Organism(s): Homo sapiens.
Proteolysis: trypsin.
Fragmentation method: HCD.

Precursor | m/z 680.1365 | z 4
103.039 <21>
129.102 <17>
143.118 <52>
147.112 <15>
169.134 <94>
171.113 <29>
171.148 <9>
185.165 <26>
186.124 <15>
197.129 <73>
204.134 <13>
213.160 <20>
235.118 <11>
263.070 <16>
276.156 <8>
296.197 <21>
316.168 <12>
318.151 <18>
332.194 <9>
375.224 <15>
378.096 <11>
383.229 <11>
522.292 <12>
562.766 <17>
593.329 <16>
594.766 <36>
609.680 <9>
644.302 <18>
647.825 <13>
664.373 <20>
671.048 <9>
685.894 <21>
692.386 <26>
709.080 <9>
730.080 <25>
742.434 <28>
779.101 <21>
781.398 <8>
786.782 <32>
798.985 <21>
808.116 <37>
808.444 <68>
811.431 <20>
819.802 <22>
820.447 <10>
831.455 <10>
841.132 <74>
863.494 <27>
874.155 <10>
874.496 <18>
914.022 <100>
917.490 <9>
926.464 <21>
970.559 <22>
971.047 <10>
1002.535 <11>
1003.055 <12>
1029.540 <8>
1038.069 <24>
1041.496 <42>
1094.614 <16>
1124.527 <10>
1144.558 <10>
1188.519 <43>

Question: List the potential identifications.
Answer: PVVSFIAGLTAPPGRRM(ox)GHAGAIIAGGK
Reliability: 90%

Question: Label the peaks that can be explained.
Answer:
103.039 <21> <n/a>
129.102 <17> <y1-H2O>
143.118 <52> <n/a>
147.112 <15> <y1>
169.134 <94> <a2>
171.113 <29> <n/a>
171.148 <9> <n/a>
185.165 <26> <n/a>
186.124 <15> <y2-H2O>
197.129 <73> <b2>
204.134 <13> <y2>
213.160 <20> <n/a>
235.118 <11> <n/a>
263.070 <16> <n/a>
276.156 <8> <n/a>
296.197 <21> <b3>
316.168 <12> <n/a>
318.151 <18> <n/a>
332.194 <9> <y4>
375.224 <15> <n/a>
378.096 <11> <n/a>
383.229 <11> <b4>
522.292 <12> <y16+++>
562.766 <17> <n/a>
593.329 <16> <n/a>
594.766 <36> <n/a>
609.680 <9> <n/a>
644.302 <18> <n/a>
647.825 <13> <n/a>
664.373 <20> <n/a>
671.048 <9> <n/a>
685.894 <21> <n/a>
692.386 <26> <y22+++>
709.080 <9> <n/a>
730.080 <25> <y23+++>
742.434 <28> <n/a>
779.101 <21> <y24+++>
781.398 <8> <n/a>
786.782 <32> <n/a>
798.985 <21> <n/a>
808.116 <37> <y25+++>
808.444 <68> <y25+++ M+1>
811.431 <20> <n/a>
819.802 <22> <n/a>
820.447 <10> <n/a>
831.455 <10> <y17++>
841.132 <74> <y26+++>
863.494 <27> <n/a>
874.155 <10> <y27+++>
874.496 <18> <y27+++ M+1>
914.022 <100> <n/a>
917.490 <9> <y19++>
926.464 <21> <n/a>
970.559 <22> <n/a>
971.047 <10> <n/a>
1002.535 <11> <n/a>
1003.055 <12> <n/a>
1029.540 <8> <n/a>
1038.069 <24> <y22++>
1041.496 <42> <n/a>
1094.614 <16> <y23++>
1124.527 <10> <n/a>
1144.558 <10> <n/a>
1188.519 <43> <n/a>

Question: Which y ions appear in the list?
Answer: y1, y2, y4, y16, y17, y19, y22, y23, y24, y25, y26 and y27.

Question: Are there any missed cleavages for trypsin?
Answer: The missed-cleavage count is 2, with no cut after R15 and R16.